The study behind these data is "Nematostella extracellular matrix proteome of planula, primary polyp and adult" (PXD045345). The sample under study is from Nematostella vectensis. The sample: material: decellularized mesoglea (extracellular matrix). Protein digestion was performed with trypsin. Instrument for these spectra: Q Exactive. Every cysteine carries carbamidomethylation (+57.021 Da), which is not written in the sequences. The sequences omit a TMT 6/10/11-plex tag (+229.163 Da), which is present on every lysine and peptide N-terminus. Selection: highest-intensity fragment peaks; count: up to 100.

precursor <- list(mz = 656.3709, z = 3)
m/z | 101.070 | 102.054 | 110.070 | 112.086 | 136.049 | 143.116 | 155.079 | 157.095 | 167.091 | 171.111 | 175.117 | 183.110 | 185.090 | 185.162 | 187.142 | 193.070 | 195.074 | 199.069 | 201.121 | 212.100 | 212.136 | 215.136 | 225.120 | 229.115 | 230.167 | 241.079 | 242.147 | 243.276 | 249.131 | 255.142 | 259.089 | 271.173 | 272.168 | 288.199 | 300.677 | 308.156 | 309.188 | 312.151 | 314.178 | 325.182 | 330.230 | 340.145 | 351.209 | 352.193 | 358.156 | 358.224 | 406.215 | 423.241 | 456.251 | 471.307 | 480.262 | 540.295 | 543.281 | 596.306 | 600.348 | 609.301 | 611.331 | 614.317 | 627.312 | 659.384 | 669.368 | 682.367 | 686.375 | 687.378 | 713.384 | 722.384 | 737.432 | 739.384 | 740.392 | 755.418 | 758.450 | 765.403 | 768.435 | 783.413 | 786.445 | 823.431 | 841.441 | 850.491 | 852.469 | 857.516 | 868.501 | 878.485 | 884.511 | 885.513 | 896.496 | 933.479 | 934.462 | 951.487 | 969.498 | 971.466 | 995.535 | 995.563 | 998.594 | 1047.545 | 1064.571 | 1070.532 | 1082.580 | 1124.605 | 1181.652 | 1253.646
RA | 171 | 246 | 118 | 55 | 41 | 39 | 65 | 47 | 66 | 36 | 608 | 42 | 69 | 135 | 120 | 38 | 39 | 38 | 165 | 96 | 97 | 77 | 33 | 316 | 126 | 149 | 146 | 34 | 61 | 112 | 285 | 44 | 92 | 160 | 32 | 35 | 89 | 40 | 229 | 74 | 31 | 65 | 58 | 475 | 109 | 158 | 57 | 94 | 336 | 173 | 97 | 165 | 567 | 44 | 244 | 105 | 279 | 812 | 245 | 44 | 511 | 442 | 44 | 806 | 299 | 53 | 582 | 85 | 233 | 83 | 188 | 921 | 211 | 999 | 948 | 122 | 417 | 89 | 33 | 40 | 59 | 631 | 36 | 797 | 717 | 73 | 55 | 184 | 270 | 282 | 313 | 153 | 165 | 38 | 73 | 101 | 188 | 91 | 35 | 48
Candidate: QIESVVLQTLEGH(ox)LR
Confidence in the match: likely
Neutral mass: 1966.091 Da
Interpreted peaks:
101.070: Q immonium
102.054: E immonium
110.070: H immonium
112.086: R-NH3 immonium
175.117: y1
230.167: intact tag
271.173: y2-NH3
288.199: y2
330.230: a1
358.224: b1
423.241: y3-H2O
471.307: b2
480.262: y4-H2O
600.348: b3
609.301: y5-H2O
627.312: y5
659.384: a4
669.368: b4-H2O
687.378: b4
722.384: y6-H2O
740.392: y6
758.450: a5
768.435: b5-H2O
786.445: b5
823.431: y7-H2O
841.441: y7
857.516: a6
885.513: b6
951.487: y8-H2O
969.498: y8
998.594: b7
1064.571: y9-H2O
1082.580: y9
1181.652: y10